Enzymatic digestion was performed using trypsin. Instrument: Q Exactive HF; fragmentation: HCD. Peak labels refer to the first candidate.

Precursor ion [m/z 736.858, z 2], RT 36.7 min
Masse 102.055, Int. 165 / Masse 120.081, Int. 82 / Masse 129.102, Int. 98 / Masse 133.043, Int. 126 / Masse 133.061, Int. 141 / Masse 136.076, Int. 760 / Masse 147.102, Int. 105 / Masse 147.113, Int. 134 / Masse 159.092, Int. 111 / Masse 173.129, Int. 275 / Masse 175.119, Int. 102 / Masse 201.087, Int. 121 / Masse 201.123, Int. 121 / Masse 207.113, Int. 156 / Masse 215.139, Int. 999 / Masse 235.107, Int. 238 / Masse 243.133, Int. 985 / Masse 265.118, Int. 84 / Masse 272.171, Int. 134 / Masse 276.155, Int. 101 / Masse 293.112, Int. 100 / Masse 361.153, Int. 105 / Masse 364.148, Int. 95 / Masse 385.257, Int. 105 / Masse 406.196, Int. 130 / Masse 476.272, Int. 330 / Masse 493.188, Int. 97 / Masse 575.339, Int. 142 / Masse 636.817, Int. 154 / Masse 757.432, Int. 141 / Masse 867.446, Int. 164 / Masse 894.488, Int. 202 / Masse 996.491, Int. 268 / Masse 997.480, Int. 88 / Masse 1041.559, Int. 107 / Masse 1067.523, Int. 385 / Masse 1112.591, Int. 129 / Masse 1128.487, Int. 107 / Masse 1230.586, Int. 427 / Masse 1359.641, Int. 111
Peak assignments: y1 = 147.113 | y2 = 276.155 | y4 = 476.272 | y5 = 575.339 | y7 = 867.446 | y8 = 996.491 | y9 = 1067.523 | y10 = 1230.586 | y11 = 1359.641 | b2 = 243.133 | b3 = 406.196 | y1-H2O = 129.102 | a2 = 215.139 | internal-SL-CO = 173.129 | internal-AE = 201.087 | internal-SL = 201.123 | internal-YA-CO = 207.113 | internal-YA = 235.107 | internal-EY-CO = 265.118 | internal-EY = 293.112 | internal-EYA = 364.148 | E immonium = 102.055 | Y immonium = 136.076
Assignment: IEYAEEYVSLEK
Posterior probability: 99%
Mods: none
Elemental formula: C67H101N13O24
Calculated mass: 1471.7082 Da
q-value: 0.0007
Neutral mass: 1471.701 Da